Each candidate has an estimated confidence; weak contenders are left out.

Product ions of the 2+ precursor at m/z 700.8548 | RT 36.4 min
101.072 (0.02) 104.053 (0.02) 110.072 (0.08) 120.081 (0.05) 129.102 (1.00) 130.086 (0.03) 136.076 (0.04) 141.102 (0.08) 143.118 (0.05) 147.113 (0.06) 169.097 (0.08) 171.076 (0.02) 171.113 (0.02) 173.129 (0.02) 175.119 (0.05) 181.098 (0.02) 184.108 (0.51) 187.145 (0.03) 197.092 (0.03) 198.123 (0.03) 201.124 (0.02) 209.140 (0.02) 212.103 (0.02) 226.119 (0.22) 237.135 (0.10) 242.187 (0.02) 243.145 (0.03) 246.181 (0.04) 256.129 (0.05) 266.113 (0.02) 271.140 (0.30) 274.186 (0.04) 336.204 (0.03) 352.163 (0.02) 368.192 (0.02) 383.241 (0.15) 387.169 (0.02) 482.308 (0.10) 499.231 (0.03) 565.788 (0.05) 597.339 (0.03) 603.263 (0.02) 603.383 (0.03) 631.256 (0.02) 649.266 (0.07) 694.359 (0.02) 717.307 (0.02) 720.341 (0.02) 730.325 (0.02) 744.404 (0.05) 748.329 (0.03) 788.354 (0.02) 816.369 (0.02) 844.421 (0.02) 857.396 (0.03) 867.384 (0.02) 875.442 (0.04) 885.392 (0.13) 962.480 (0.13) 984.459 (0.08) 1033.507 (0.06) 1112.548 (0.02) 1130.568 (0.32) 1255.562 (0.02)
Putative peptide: [Carbamidomethyl]-VNPASMFDVHVK
Certainty: 0.70
Observed mass: 1399.695 Da
Peak labels:
* 104.053 = immonium M
* 110.072 = immonium H
* 120.081 = immonium F
* 129.102 = a1
* 130.086 = y1-17
* 141.102 = int PA-28
* 147.113 = y1
* 169.097 = int PA
* 184.108 = int NP-28
* 209.140 = int VH-28
* 212.103 = int NP
* 237.135 = int VH
* 243.145 = a2
* 246.181 = y2
* 256.129 = int PAS
* 271.140 = b2
* 336.204 = int VHV
* 352.163 = int DVH
* 368.192 = b3
* 383.241 = y3
* 387.169 = int PASM
* 482.308 = y4
* 499.231 = int FDVH
* 565.788 = y10^2
* 597.339 = y5
* 649.266 = int PASMFD
* 744.404 = y6
* 875.442 = y7
* 962.480 = y8
* 1033.507 = y9
* 1112.548 = y10-18
* 1130.568 = y10

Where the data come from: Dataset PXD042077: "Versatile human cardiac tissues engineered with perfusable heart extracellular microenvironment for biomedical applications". The sample was taken from Sus scrofa domesticus. Conditions of this sample: material: decellularized heart extracellular matrix hydrogel. Protease used: trypsin. Measured on Q Exactive HF (HCD).